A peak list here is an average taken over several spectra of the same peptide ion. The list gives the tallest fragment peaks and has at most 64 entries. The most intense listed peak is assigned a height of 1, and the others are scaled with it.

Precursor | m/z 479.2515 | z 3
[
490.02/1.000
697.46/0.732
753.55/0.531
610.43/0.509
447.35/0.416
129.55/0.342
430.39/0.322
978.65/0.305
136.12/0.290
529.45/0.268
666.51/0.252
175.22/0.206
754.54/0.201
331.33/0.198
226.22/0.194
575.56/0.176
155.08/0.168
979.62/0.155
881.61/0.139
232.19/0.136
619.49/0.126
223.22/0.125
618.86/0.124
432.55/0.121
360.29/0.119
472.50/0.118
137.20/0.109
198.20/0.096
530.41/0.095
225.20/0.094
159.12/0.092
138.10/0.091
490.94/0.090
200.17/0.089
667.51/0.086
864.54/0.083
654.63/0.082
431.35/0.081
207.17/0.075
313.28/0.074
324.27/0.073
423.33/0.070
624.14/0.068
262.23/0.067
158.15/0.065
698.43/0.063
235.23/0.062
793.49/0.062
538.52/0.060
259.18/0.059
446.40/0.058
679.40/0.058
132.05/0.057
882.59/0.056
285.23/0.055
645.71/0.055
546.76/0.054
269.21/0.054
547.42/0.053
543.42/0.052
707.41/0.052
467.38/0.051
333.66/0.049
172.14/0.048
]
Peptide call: GAASGNPQSHVVVGR, probability 0.99
Mods: none; Share of listed intensity explained: 49%; Order not fixed by the main ion series: G1-A2, G5-N6
Peak assignments: 490.02 is y9 2+; 753.55 is y7; 430.39 is y4; 978.65 is y9; 529.45 is y5; 666.51 is y6; 175.22 is y1; 754.54 is y7 13C; 331.33 is y3; 575.56 is y11 2+; 979.62 is y9 13C; 881.61 is y8; 232.19 is y2; 618.86 is y12 2+; 432.55 is y8-H2O 2+; 530.41 is y5 13C; 200.17 is b3; 667.51 is y6 13C; 864.54 is y8-NH3; 654.63 is y13 2+; 431.35 is y4 13C; 313.28 is y3-H2O; 158.15 is y1-NH3; 882.59 is y8 13C; 172.14 is a3

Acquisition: The sample under study is from Zea mays. Peptides were fragmented with HCD. The fragment scans are low resolution (about ±0.5 m/z).